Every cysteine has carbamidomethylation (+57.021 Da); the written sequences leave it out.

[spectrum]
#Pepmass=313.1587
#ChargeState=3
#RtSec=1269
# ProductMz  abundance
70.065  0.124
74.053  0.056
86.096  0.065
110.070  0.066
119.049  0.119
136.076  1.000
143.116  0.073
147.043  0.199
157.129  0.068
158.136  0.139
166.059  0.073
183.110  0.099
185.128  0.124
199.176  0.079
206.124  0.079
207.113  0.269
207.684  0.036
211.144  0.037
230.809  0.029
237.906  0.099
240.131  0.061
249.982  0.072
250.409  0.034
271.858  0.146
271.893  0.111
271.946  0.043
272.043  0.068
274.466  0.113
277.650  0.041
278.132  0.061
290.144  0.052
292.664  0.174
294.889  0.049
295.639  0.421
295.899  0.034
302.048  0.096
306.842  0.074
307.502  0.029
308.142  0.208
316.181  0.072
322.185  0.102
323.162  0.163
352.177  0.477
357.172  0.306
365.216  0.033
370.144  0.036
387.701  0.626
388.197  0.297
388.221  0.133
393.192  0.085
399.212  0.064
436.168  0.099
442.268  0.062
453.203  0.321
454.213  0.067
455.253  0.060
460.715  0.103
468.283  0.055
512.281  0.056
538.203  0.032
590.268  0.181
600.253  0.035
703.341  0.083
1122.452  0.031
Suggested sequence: YAIHYDR
How sure: 0.90
Lower-ranked matches: none
Modifications: none | Monoisotopic mass: 936.4454 Da | Share of listed intensity explained: 46% | Bond coverage: 5 of 6 | From protein: RNA and export factor-binding protein 2 (L484_001844, W9QZL4) | Position in protein: 117-123 | Residues whose order the peaks leave open: D6-R7
Peak assignments: 86.10: imm(L/I) | 110.07: imm(H) | 136.08: imm(Y) | 185.13: int. AI | 207.11: a2 | 290.14: y2 | 295.64: y4 2+ | 322.19: int. AIH | 352.18: y5 2+ | 387.70: y6 2+ | 453.20: y3 | 590.27: y4 | 703.34: y5

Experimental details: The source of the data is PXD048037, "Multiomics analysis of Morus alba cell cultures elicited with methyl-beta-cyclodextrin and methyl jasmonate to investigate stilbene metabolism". organism=Morus alba. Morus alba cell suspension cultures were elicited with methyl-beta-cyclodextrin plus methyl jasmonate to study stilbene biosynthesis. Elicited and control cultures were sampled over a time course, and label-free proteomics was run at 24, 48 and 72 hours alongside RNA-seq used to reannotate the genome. Experimental condition: material: suspension culture cells; extract: total protein, phenol extraction, tryptic digest; time: 24 h. Enzyme used for proteolysis: trypsin. The mass spectrometer used was 6550 iFunnel Q-TOF LC/MS, with CID as the fragmentation method.